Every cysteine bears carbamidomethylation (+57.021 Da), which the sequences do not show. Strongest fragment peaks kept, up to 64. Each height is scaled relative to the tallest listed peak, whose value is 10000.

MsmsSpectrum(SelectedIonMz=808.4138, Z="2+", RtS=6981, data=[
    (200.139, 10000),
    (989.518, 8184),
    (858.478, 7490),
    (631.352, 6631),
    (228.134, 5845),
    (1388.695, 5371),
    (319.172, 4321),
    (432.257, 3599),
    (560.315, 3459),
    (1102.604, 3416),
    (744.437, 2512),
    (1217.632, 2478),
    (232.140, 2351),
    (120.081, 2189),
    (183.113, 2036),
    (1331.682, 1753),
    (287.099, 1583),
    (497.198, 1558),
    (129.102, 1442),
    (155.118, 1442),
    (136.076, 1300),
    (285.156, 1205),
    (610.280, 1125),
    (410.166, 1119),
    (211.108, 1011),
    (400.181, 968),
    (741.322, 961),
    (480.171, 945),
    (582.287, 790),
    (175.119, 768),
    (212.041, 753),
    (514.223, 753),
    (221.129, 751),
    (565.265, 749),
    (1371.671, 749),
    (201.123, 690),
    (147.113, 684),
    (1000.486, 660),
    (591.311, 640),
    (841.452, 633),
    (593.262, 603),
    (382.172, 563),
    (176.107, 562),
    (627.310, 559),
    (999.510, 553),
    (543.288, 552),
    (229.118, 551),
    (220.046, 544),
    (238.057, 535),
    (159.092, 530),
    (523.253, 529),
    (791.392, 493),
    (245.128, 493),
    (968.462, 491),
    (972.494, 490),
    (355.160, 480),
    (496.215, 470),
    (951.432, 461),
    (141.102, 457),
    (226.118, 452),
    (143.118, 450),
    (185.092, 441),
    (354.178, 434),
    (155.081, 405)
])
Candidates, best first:
#1 NLGNDLMNLAQLSGR	confident, 99%
Modifications: none | Elemental formula: C66H114N22O23S | Calculated monoisotopic mass: 1614.8148 Da | Explained intensity: 79% | Bond coverage: 13 of 14 | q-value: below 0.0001 | Source protein: Catenin alpha (NEMVEDRAFT_v1g82641, A7RIF5) | Species: Nematostella vectensis | Order not shown by the fragments: N1-L2
Fragment matches: 175.12: y(1), 183.11: LS-H2O internal, 200.14: a(2), 201.12: LS internal, 211.11: b(2)-NH3, 228.13: b(2), 229.12: DL internal, 232.14: y(2), 285.16: b(3), 287.10: GND internal, 319.17: y(3), 382.17: b(4)-NH3, 400.18: LGND internal, 432.26: y(4), 496.22: b(5)-H2O, 497.20: b(5)-NH3, 514.22: b(5), 543.29: y(5)-NH3, 560.32: y(5), 610.28: b(6)-NH3, 627.31: b(6), 631.35: y(6), 741.32: b(7)-NH3, 744.44: y(7), 841.45: y(8)-NH3, 858.48: y(8), 972.49: y(9)-NH3, 989.52: y(9), 1102.60: y(10), 1217.63: y(11), 1331.68: y(12), 1371.67: y(13)-NH3, 1388.70: y(13)

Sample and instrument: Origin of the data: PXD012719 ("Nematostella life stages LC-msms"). This one is from Nematostella vectensis. Digestion enzyme: trypsin. Spectra were recorded on Q Exactive using HCD fragmentation.